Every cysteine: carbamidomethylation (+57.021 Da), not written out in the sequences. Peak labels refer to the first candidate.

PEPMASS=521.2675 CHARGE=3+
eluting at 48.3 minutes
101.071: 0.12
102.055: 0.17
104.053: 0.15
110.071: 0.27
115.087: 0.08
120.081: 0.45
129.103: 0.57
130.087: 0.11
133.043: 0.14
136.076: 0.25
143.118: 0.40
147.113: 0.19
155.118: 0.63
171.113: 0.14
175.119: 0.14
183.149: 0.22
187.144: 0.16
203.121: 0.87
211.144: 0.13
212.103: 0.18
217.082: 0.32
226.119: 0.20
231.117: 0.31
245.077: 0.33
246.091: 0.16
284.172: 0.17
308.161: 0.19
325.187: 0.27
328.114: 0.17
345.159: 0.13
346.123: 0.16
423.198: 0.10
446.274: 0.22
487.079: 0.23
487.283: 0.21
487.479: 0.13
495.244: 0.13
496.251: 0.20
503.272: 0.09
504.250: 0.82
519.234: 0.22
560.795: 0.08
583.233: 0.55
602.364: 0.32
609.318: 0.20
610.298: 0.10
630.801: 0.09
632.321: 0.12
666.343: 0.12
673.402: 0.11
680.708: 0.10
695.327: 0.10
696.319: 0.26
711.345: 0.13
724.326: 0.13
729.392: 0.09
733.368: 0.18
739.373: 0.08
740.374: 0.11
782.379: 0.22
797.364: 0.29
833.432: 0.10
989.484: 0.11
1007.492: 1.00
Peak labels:
| m/z | ion |
|---|---|
| 147.113 | y(1) +K |
| 284.172 | y(2) +H |
| 496.251 | y(4) +PD |
| 610.298 | y(5) +N |
| 711.345 | y(6) +T |
| 782.379 | y(7) +A |
| 1007.492 | y(9) +PQ |
| 504.250 | y(9) 2+ |
| 560.795 | y(10) 2+ +L |
| 609.318 | y(11) 2+ +P |
| 666.343 | y(12) 2+ +N |
| 231.117 | b(2) +VM |
| 345.159 | b(3) +N |
| 129.103 | y(1)-H2O |
| 130.087 | y(1)-NH3 |
| 989.484 | y(9)-H2O |
| 495.244 | y(9)-H2O 2+ |
| 833.432 | b(8)-H2O |
| 203.121 | a(2) |
| 325.187 | int(NPL) |
| 101.071 | immonium Q |
| 104.053 | immonium M |
| 110.071 | immonium H |
First choice: VMNPLPQATNPDHK (confident, 99%)
PTMs: none
Formula: C67H108N20O21S
Intensity explained: 43%
Bond coverage: 10 of 13
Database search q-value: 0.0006
Cleavage: one end was not made by the enzyme
Residues the ladder does not order: V1-M2, P6-Q7, P11-D12

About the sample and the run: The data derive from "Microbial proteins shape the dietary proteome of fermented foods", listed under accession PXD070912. Experimental condition: material: tempeh; extract: SDS lysate, S-Trap tryptic peptides. Digest: trypsin. MS instrument: Orbitrap Exploris 480 | fragmentation: HCD.